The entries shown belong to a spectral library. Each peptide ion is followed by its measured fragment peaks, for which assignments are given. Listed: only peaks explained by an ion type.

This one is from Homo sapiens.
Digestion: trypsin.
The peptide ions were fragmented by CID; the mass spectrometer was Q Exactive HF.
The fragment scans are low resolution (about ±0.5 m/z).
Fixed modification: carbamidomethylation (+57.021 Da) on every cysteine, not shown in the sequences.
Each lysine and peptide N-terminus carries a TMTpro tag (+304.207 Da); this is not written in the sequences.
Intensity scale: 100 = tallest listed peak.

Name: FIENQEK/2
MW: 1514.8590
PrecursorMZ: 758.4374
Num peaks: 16
424.29 12 a1
451.29 100 y1
565.39 29 b2
580.30 33 y2
581.33 11 y2 13C
694.42 47 b3
695.42 10 b3 13C
708.35 21 y3
709.55 9 y3 13C
749.29 19 parent-H2O(2+)
805.42 11 y4-NH3
822.44 38 y4
951.50 27 y5
1064.56 32 y6
1065.51 89 b6
1066.52 13 b6 13C
Conf.: firm, 99%

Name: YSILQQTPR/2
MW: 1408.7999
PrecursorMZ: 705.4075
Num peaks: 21
255.19 10 y2-NH3
272.21 9 y2
373.23 8 y3
440.31 24 a1
468.28 44 b1
501.31 11 y4
555.33 22 b2
629.35 18 y5
640.26 9 a3
650.36 14 b3-H2O
668.38 39 b3
669.30 20 b3 13C
696.54 100 parent-H2O(2+)
742.40 23 y6
781.49 34 b4
855.49 18 y7
909.48 31 b5
942.54 85 y8
943.53 17 y8 13C
1037.57 19 b6
1138.63 28 b7
Conf.: firm, 99%

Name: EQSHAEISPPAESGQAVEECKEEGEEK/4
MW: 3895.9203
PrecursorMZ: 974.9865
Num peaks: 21
493.92 24 b6(2+)
550.50 15 b7(2+)
580.18 3 y2
584.98 20 b8-H2O(2+)
593.94 13 b8(2+)
649.28 7 b3
766.41 4 y4
786.41 4 b4
904.71 100 y19(3+)
986.48 3 b6
1011.94 2 b17(2+)
1099.57 8 b7
1100.53 5 b7 13C
1115.80 6 y14(2+)
1168.56 16 b8-H2O
1186.55 21 b8
1187.54 10 b8 13C
1223.79 5 y16(2+)
1307.85 20 y18(2+)
1356.42 56 y19(2+)
1399.90 26 y20(2+)
Conf.: firm, 99%

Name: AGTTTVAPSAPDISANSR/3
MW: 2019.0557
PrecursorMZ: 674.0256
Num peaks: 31
418.31 37 b6(2+)
430.38 9 y8(2+)
447.19 3 y4
453.81 77 b7(2+)
502.45 9 b8(2+)
534.25 14 y5 or b3
536.90 9 b9-H2O(2+)
545.92 4 b9(2+)
548.79 9 y11-H2O(2+)
557.91 100 y11(2+)
572.40 61 b10-H2O(2+)
593.43 38 y12(2+)
617.34 4 b4-H2O
647.36 5 y6
718.35 16 b5-H2O
719.32 4 b5-H2O 13C
736.47 10 b5
835.46 30 b6
836.44 7 b6 13C
859.40 90 y8
860.41 23 y8 13C
906.53 81 b7
907.52 20 b7 13C
930.44 7 y9
1017.46 4 y10
1096.54 3 y11-H2O
1114.50 66 y11
1115.52 25 y11 13C
1161.58 7 b10
1185.62 8 y12
1186.58 5 y12 13C
Conf.: firm, 99%

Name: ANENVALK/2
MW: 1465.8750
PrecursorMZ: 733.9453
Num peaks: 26
348.26 8 a1
376.24 32 b1
451.33 100 y1
452.38 5 y1 13C
490.33 10 b2
564.37 65 y2
565.27 9 y2 13C
619.37 37 b3
635.42 78 y3
636.47 8 y3 13C
705.39 5 a4
725.24 91 parent-H2O(2+)
804.47 12 a5
831.62 7 y5-NH3
832.47 73 b5
833.50 18 b5 13C
848.55 39 y5
849.52 8 y5 13C
903.47 78 b6
904.49 10 b6 13C
977.62 14 y6
988.47 7 a7
1016.58 92 b7
1017.55 19 b7 13C
1091.62 37 y7
1092.65 9 y7 13C
Conf.: firm, 98%